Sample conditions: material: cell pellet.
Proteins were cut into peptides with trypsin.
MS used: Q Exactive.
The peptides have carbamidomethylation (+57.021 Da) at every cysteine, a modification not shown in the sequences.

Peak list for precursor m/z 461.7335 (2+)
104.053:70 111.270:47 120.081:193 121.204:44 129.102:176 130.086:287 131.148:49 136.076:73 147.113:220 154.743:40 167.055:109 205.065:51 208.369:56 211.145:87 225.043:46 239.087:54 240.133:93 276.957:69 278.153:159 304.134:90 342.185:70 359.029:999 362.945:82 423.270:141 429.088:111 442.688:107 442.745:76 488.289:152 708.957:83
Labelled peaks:
ion	m/z
y1	147.11
y2	278.15
y4	488.29
b2	205.07
b3	304.13
y1-H2O	129.10
y1-NH3	130.09
b3-CH4SO	240.13
internal-MPI	342.19
imm M	104.05
Possible peptides: {"M[Oxidation]GVMPIMK": "98%"}
Modified residues: oxidation on M1; Molecular formula: C39H71N9O10S3; Cleavages seen: 5 of 7; Protein: Multidrug-efflux transporter (HMPREF9195_02028, A0AA87TE65); Residues: 16-23; Observed mass: 921.452 Da